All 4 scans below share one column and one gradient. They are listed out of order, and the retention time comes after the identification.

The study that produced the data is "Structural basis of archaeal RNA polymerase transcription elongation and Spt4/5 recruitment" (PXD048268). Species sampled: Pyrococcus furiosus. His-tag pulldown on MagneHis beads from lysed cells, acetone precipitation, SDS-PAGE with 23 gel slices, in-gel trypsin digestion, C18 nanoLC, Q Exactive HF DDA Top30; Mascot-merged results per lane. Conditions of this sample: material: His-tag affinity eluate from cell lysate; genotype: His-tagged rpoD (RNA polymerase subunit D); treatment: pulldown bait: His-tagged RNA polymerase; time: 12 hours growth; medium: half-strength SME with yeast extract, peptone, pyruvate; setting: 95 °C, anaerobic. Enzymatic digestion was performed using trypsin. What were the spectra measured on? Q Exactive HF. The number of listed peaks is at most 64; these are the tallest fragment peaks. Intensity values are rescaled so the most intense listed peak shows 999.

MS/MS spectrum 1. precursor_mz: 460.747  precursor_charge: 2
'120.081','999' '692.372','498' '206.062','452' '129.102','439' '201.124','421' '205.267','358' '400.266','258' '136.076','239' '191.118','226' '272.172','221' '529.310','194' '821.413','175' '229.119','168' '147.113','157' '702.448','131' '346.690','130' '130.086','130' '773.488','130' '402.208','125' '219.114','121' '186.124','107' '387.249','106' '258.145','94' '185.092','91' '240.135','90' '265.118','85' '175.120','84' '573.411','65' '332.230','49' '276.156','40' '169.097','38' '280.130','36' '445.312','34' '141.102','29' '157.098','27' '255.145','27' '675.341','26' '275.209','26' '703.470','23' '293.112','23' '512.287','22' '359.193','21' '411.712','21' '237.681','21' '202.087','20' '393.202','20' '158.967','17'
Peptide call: VEYEKPR, high, 99%
Peak identities: y(5) = 692.37 | a(2) = 201.12 | y(3) = 400.27 | Y immonium = 136.08 | y(2) = 272.17 | y(4) = 529.31 | y(6) = 821.41 | b(2) = 229.12 | y(5) 2+ = 346.69 | y(6)-H2O 2+ = 402.21 | y(1) = 175.12 | y(2)-NH3 = 255.15 | y(5)-NH3 = 675.34 | y(4)-NH3 = 512.29
tR = 13.0 min

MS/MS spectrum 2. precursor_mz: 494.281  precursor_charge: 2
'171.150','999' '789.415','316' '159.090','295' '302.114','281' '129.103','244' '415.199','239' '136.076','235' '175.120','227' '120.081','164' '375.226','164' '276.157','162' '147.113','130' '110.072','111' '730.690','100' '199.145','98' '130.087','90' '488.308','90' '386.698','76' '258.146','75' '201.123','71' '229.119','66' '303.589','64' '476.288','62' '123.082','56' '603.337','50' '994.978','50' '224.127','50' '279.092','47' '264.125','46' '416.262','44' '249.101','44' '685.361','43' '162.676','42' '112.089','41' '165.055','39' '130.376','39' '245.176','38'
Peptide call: VVWDIVEK, high, 99%
Peak identities: a(2) = 171.15 | y(6) = 789.42 | W immonium = 159.09 | int. WD = 302.11 | y(1)-H2O = 129.10 | int. WDI = 415.20 | y(3) = 375.23 | y(2) = 276.16 | y(1) = 147.11 | b(2) = 199.15 | y(1)-NH3 = 130.09 | y(4) = 488.31 | y(6)-NH3 2+ = 386.70 | y(2)-H2O = 258.15 | int. DI-CO = 201.12 | int. DI = 229.12 | y(5) = 603.34
tR = 34.8 min

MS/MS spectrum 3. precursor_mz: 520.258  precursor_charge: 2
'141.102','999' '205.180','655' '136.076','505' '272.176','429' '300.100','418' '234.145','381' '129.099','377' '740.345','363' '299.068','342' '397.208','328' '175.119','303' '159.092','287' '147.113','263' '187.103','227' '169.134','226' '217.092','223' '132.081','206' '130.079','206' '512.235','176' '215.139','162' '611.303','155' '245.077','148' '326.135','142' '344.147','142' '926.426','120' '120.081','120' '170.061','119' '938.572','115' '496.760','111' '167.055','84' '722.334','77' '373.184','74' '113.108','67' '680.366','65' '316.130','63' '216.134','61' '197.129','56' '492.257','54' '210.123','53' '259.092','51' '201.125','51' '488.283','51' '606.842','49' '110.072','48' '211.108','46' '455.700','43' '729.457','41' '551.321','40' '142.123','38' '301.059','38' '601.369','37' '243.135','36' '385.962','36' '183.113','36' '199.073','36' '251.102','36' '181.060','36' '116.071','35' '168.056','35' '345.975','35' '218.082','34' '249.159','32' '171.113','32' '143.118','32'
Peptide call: LWEVDYSK, high, 99%
Peak identities: Y immonium = 136.08 | a(2) = 272.18 | y(2) = 234.15 | y(6) = 740.35 | y(3) = 397.21 | W immonium = 159.09 | y(1) = 147.11 | y(4) = 512.24 | y(5) = 611.30 | int. EVD-H2O = 326.14 | int. EVD = 344.15 | y(7) = 926.43 | y(6)-H2O = 722.33 | y(2)-H2O = 216.13
tR = 29.6 min

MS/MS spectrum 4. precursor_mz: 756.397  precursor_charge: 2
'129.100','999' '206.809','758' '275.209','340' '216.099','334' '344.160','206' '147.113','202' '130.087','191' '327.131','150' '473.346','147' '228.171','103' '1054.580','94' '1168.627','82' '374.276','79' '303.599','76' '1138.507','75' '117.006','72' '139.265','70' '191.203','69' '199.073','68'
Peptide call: TNQNTDDHLVVKK, high, 99%
Peak identities: y(2) = 275.21 | b(2) = 216.10 | b(3) = 344.16 | y(1) = 147.11 | y(1)-NH3 = 130.09 | b(3)-NH3 = 327.13 | y(4) = 473.35 | int. VK = 228.17 | y(9) = 1054.58 | y(10) = 1168.63 | y(3) = 374.28 | b(10) = 1138.51 | b(2)-NH3 = 199.07
tR = 14.0 min